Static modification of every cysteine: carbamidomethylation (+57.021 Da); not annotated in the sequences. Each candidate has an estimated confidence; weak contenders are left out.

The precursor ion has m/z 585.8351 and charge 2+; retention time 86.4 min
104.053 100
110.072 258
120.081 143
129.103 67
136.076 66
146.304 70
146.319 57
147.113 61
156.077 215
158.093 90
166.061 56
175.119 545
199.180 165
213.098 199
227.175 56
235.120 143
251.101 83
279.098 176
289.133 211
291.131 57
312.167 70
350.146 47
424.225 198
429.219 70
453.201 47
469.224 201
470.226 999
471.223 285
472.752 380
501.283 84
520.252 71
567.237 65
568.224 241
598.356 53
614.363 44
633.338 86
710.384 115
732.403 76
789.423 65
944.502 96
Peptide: ILPHDAVLVGH
Estimated confidence: high, 99%
Runners-up: none
PTMs: none | Theoretical neutral mass: 1169.6557 Da | Mass error: -0.0 ppm | Matched intensity: 32% | Bonds covered: 6 of 10 | Termini: one end was not made by the enzyme | Residues the ladder does not order: D5-L8
Ions assigned: 110.072 imm(H), 156.077 y1+, 199.180 a2+, 213.098 y2+, 227.175 b2+, 312.167 y3+, 350.146 internal PHD, 424.225 y8++, 472.752 y9++, 520.252 internal PHDAV, 633.338 internal PHDAVL, 710.384 y7+, 944.502 y9+

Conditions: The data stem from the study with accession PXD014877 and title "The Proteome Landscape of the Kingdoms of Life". Digestion was done with trypsin. Instrument: Q Exactive; fragmentation: HCD.